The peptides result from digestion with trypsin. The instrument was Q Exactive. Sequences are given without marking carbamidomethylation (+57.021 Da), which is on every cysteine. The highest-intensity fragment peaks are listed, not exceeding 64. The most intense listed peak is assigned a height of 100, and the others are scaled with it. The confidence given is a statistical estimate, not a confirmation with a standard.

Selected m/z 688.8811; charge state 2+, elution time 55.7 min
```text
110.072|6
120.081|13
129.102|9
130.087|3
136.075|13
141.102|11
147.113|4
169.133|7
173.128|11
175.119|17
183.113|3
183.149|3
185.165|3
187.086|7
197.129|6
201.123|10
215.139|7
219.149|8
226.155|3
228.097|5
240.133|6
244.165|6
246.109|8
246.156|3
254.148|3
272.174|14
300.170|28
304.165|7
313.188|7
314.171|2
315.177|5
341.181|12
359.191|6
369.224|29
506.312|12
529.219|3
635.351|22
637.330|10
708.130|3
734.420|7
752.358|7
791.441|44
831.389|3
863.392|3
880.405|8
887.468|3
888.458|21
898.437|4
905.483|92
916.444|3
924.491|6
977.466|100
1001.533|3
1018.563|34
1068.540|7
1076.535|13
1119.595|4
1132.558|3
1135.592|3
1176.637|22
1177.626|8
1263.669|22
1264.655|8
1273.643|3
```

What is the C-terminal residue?
Arginine (R).

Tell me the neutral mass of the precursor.
1375.748 Da, from (m/z − 1.00728) × 2.

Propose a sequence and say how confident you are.
1. ISGTINGVEFLAR: 0.99

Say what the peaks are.
120.081 imm. F
173.128 a2
175.119 y1
183.113 b2-H2O
197.129 internal-TI-H2O
201.123 b2
215.139 internal-TI
228.097 internal-SGT-H2O
240.133 b3-H2O
246.109 internal-SGT
246.156 y2
341.181 b4-H2O
359.191 b4
506.312 y4
635.351 y5
734.420 y6
791.441 y7
887.468 y8-H2O
888.458 y8-NH3
905.483 y8
1001.533 y9-NH3
1018.563 y9
1176.637 y11
1263.669 y12

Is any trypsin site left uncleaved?
No missed cleavages.

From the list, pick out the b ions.
b2 and b4.